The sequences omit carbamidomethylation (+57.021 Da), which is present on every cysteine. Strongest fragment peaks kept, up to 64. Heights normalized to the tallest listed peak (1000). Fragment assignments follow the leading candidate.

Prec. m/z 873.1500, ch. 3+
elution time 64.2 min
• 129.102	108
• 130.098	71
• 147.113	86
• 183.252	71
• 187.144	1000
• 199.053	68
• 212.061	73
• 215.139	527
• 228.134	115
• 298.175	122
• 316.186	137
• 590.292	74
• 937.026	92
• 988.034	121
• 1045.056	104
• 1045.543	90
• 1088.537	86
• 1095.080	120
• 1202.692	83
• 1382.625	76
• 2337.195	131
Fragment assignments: 129.102 (y1-H2O) | 147.113 (y1) | 187.144 (a2) | 215.139 (b2) | 228.134 (internal IN) | 298.175 (b3-H2O) | 316.186 (b3) | 988.034 (y19^2+) | 1045.543 (y20^2+) | 1095.080 (y21^2+)
Rank 1: TLTIVDTGIGMTKAD[+14.0157]LINNLGTITK, probability 0.25; alternatively TLTIVDTGIGMTK[+14.0157]ADLINNLGTITK, probability 0.10; alternatively other, probability 0.65
These differ only in where the modification sits.
Precursor neutral mass: 2616.428 Da

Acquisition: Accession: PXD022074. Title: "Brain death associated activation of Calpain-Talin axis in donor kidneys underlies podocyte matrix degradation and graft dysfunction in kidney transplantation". Sample: Homo sapiens. Proteolysis was carried out with trypsin. Spectrometer: Q Exactive HF.